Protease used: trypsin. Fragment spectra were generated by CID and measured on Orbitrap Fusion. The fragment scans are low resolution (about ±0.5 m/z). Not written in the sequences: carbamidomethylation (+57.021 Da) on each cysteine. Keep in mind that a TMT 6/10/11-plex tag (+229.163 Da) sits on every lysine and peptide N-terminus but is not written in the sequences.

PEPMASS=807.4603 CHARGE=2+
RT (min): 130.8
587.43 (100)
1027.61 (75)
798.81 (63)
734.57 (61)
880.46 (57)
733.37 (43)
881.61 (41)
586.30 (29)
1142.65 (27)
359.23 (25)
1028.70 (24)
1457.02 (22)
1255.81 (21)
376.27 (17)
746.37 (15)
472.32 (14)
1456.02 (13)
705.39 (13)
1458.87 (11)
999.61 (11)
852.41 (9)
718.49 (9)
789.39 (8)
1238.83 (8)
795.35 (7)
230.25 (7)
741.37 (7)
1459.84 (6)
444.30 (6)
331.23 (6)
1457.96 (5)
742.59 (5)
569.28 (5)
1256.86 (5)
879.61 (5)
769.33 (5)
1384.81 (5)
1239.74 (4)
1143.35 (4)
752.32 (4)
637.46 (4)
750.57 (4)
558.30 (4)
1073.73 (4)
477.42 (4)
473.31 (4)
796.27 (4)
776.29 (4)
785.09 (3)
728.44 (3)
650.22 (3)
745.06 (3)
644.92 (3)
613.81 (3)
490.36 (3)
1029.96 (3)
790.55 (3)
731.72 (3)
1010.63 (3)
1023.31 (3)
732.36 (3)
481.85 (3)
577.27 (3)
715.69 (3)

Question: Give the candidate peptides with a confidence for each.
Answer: EINFFFPNK
Confidence: 99%

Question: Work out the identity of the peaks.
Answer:
- 331.23: a1
- 359.23: b1
- 376.27: y1
- 444.30: a2
- 472.32: b2
- 490.36: y2
- 558.30: a3
- 586.30: b3
- 587.43: y3
- 705.39: a4
- 733.37: b4
- 734.57: y4
- 798.81: parent-18(2+)
- 880.46: b5
- 999.61: a6
- 1027.61: b6
- 1142.65: y7
- 1238.83: b8 or y8-17
- 1255.81: y8
- 1256.86: y8 M+1

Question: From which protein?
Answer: Nucleoside diphosphate kinase (PAPYR_7175, A0ABQ8UDL7), residues 133 to 141.

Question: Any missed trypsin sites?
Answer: Missed cleavages: none.